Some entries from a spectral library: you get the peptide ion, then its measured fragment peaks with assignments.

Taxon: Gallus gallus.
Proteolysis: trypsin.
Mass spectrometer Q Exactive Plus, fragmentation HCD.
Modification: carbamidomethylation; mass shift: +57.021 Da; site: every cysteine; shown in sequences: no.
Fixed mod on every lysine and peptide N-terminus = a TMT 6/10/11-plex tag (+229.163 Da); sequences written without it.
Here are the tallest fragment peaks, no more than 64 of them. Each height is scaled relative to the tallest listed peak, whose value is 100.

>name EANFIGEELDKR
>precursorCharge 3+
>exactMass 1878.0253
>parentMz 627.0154
Ion m/z, Int. [%], assignment
104.053, 8, 
120.081, 18, F immonium
157.096, 5, 
175.118, 13, y1
183.149, 17, 
185.092, 12, 
188.159, 11, 
211.143, 20, 
230.169, 100, cleaved tag
266.691, 78, y2++
266.718, 7, 
284.161, 5, 
303.131, 8, 
315.256, 20, 
324.231, 7, 
331.217, 6, a1
343.254, 30, 
359.212, 7, b1
375.248, 7, 
376.276, 29, 
445.266, 10, y5++
447.313, 9, 
456.338, 10, 
476.272, 7, 
513.266, 7, 
532.378, 7, y2
538.293, 5, y7++
539.341, 18, 
544.287, 18, b3
545.313, 10, 
585.381, 16, 
595.370, 10, 
621.008, 6, precursor-H2O+++
644.368, 6, 
658.394, 6, 
663.366, 7, a4
667.393, 11, 
691.357, 23, b4
701.394, 20, 
713.439, 10, 
729.427, 6, 
760.914, 7, y11++
796.437, 11, 
804.446, 7, b5
825.439, 10, 
852.452, 5, 
853.465, 8, 
860.485, 6, 
860.951, 15, 
861.456, 30, b6
876.494, 7, 
889.448, 8, 
909.524, 25, 
990.510, 9, b7
1015.552, 5, 
1022.591, 8, 
1058.556, 6, y7-NH3
1075.597, 9, y7
1093.648, 19, 
1094.639, 35, 
1095.642, 36, 
1347.646, 13, b10
1457.550, 5, 
1564.777, 5, 
Probability correct: 99%

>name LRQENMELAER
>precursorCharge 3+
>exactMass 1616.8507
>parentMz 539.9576
Ion m/z, Int. [%], assignment
102.055, 51, E immonium
104.053, 12, M immonium
110.071, 21, 
112.087, 15, R-NH3 immonium
115.086, 9, 
116.070, 16, 
136.075, 21, 
158.091, 20, y1-NH3
175.105, 8, 
175.119, 100, y1
176.159, 9, 
185.092, 14, 
187.071, 11, 
188.159, 9, 
230.170, 76, cleaved tag
250.181, 19, b2++
269.123, 12, 
287.134, 8, y2-NH3
304.160, 9, y2
317.200, 13, 
336.178, 8, 
343.252, 12, b1
364.733, 13, 
375.195, 18, y3
376.275, 100, 
378.730, 14, b4++
416.271, 10, 
421.753, 9, 
435.751, 24, b5++
475.801, 9, 
482.326, 15, b2-NH3
487.274, 25, 
488.284, 36, y4
501.272, 15, b6++
507.299, 48, 
508.793, 11, 
531.297, 55, 
534.280, 12, precursor-NH3+++
551.796, 26, 
565.297, 8, 
565.793, 80, b7++
599.321, 10, y5-H2O
602.335, 27, 
610.384, 12, b3-NH3
617.322, 27, y5
622.334, 43, b8++
640.388, 21, 
657.857, 23, b9++
689.365, 25, 
694.844, 10, 
722.367, 23, b10++
730.857, 28, 
731.365, 46, 
739.430, 8, b4-NH3
741.427, 13, 
746.384, 34, 
748.363, 18, y6
845.366, 9, y7-NH3
847.430, 10, 
853.462, 15, b5-NH3
862.403, 19, y7
875.430, 21, 
921.437, 11, 
1130.569, 10, b7
Probability correct: 99%

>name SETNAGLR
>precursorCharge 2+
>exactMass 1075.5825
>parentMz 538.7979
Ion m/z, Int. [%], assignment
112.087, 12, R-NH3 immonium
115.087, 7, 
116.070, 12, 
143.118, 9, internal GL-CO
146.171, 4, 
158.092, 30, y1-NH3
159.998, 4, 
171.112, 6, internal GL
175.119, 83, y1
183.025, 3, 
188.160, 5, 
230.170, 27, cleaved tag
271.176, 11, y2-NH3
288.202, 9, y2
317.203, 7, b1
322.167, 7, 
328.196, 14, y3-NH3
331.170, 8, 
345.224, 6, y3
366.690, 8, 
395.201, 5, 
416.261, 4, y4
418.250, 6, a2
429.231, 5, 
431.253, 4, 
446.242, 22, b2
513.806, 4, 
515.798, 6, 
529.283, 6, b3-H2O
529.794, 21, precursor-H2O++
547.294, 8, b3
631.353, 22, y6
661.333, 43, b4
704.378, 7, a5
732.373, 16, b5
760.387, 11, y7
771.377, 6, b6-H2O
772.362, 8, b6-NH3
789.392, 70, b6
825.315, 5, 
847.430, 22, 
874.470, 8, 
901.437, 13, 
902.462, 26, 
903.449, 8, 
918.465, 31, 
919.463, 100, 
Probability correct: 99%